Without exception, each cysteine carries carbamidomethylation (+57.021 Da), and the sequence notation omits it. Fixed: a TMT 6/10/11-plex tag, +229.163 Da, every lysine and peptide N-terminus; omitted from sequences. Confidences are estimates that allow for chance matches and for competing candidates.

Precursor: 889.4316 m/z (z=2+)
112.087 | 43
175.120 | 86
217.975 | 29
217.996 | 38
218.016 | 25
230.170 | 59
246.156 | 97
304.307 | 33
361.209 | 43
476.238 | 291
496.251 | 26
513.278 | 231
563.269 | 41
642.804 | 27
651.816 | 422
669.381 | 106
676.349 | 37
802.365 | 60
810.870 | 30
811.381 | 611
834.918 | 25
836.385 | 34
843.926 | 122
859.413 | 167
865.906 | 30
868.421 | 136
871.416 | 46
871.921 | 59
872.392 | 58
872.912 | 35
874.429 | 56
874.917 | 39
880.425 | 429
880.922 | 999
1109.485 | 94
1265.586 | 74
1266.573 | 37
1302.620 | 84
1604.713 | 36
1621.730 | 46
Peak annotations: 175.120 (y1 +R) | 513.278 (y5) | 669.381 (y6 +R) | 1302.620 (y12) | 651.816 (y12²⁺) | 361.209 (b1 +M) | 476.238 (b2 +D) | 563.269 (b3 +S) | 676.349 (b4 +I) | 836.385 (b5 +C) | 1109.485 (b8 +GSE) | 1265.586 (b9 +R) | 802.365 (b13²⁺) | 496.251 (y5-NH3) | 868.421 (y8-NH3) | 642.804 (y12-H2O²⁺) | 880.425 (precursor-H2O²⁺) | 880.922 (precursor-NH3²⁺) | 112.087 (R-NH3 immonium) | 230.170 (whole tag)
First choice: MDSICGSERPGPSR (99%)
Modifications: only the fixed ones; Elemental formula: C68[13C]4H121N22[15N]O25S2; Theoretical neutral mass: 1776.8450 Da; Share of listed intensity explained: 67%; Cleavages seen: 8 of 13; From protein: 17S U2 SnRNP complex component HTATSF1 (Htatsf1, A6KSQ2); Protein positions: 385-398; Stretches of unproven order: G6-E8, P10-S13

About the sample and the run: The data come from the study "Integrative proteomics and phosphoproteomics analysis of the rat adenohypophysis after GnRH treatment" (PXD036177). Organism(s): Rattus norvegicus. Recorded for this sample: material: adenohypophysis; multiplexed conditions: negative control and GnRH (gonadorelin) treated. For digestion, trypsin was used. Fragment spectra were generated by HCD and measured on Q Exactive HF.